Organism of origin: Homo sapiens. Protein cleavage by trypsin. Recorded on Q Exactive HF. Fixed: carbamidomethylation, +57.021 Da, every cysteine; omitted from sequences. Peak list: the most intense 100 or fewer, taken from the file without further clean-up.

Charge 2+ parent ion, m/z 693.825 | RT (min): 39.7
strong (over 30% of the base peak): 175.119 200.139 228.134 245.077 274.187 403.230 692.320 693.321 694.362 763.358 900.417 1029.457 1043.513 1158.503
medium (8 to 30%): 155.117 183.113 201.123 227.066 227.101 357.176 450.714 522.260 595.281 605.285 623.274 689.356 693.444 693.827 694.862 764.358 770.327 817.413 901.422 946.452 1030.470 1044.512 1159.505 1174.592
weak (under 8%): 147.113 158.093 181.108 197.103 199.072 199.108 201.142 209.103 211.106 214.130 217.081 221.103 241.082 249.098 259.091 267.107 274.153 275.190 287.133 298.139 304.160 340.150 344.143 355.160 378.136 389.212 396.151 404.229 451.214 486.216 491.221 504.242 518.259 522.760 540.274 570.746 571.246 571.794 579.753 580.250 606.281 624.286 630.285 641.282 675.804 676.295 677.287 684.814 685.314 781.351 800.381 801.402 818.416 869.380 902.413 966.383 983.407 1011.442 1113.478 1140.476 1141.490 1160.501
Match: EDVPEQGKDDVR - 0.90
Modifications: none; Theoretical neutral mass: 1385.6423 Da; Intensity explained: 26%; Protein match: Putative E3 ubiquitin-protein ligase UBR7 (UBR7, Q8N806); Species: Homo sapiens
Identified fragments: 274.19: y2; 1043.51: y9; 175.12: y1; 245.08: b2; 693.83: p^2; 522.26: y9^2; 1044.51: y9 isotope; 817.41: y7; 689.36: y6; 946.45: y8; 227.07: b2-18; 355.16: int(PEQ); 389.21: y3; 522.76: y9^2 isotope; 1113.48: b10; 684.81: p-18^2; 800.38: y7-17; 685.31: p-18^2 isotope; 158.09: y1-17; 217.08: a2; 275.19: y2 isotope; 818.42: y7 isotope; 571.79: y10^2; 540.27: int(PEQGK); 344.14: b3; 504.24: y4
Another precursor seems to contribute: NIEEHASSDVER (2+), giving 228.13: b2; 304.16: y2; 357.18: b3; 403.23: y3; 486.22: b4; 518.26: y4; 605.29: y5; 623.27: b5; 692.32: y6; 763.36: y7; 781.35: b7; 900.42: y8; 983.41: b9; 1029.46: y9; 1158.50: y10